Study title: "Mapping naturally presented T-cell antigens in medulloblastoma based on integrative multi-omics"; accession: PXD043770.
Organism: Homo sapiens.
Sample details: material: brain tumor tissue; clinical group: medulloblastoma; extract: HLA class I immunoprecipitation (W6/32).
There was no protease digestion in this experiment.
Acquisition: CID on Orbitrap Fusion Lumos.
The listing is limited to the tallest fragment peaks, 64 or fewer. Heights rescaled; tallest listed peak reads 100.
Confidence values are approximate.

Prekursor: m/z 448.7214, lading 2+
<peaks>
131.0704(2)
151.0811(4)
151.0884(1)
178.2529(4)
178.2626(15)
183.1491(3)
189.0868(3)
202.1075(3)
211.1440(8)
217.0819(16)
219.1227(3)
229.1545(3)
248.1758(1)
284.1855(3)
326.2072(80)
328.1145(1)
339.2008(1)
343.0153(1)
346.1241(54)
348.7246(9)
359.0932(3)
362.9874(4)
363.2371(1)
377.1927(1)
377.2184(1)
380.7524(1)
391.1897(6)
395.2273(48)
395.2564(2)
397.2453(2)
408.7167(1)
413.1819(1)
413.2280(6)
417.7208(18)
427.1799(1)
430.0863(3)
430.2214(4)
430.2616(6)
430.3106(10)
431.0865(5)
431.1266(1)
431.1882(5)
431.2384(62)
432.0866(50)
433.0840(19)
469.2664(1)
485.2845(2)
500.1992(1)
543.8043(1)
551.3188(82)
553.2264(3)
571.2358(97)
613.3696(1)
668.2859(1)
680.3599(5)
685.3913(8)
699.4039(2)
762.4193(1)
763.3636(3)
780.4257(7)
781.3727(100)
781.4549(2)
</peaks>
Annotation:
- y2 +LP, 229.1545
- y3 +P, 326.2072
- y4 +A, 397.2453
- y6 +PG, 551.3188
- y7 +E, 680.3599
- b2 +SE, 217.0819
- b3 +E, 346.1241
- b5 +PG, 500.1992
- b6 +A, 571.2358
- b7 +P, 668.2859
- b8 +L, 781.3727
- y2-18, 211.1440
- b3-18, 328.1145
- b6-18, 553.2264
- b8-18, 763.3636
- a2, 189.0868
- internal GAPL, 339.2008
Proposed peptide: SEEPGAPLP
Est. probability: 99%
Formula: C39H61N9O15 | Calculated monoisotopic mass: 895.4287 Da | Matched intensity: 58% | Backbone bonds with an ion: 6 of 8 | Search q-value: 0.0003 | Taxon: Homo sapiens